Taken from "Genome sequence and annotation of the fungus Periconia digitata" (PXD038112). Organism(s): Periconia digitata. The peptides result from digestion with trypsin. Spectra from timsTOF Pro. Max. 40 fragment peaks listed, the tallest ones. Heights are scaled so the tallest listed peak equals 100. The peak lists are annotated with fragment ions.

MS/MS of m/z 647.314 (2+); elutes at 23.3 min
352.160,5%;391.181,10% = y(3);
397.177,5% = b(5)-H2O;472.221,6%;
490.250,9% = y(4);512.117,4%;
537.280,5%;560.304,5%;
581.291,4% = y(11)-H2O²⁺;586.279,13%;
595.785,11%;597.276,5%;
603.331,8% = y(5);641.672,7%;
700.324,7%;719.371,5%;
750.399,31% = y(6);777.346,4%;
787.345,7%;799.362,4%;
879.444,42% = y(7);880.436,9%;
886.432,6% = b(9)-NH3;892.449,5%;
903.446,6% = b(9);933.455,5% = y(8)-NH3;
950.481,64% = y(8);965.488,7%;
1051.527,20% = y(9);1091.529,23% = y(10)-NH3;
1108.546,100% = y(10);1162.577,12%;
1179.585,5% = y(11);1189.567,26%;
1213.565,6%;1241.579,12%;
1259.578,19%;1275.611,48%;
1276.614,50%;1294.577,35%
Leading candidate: NAGTAEFLVDEK, 99%
Modified residues: none; Elemental formula: C56H88N14O21; Monoisotopic mass: 1292.6248 Da; Explained intensity: 52%; Measured neutral mass: 1292.613 Da; Order not shown by the fragments: D10-K12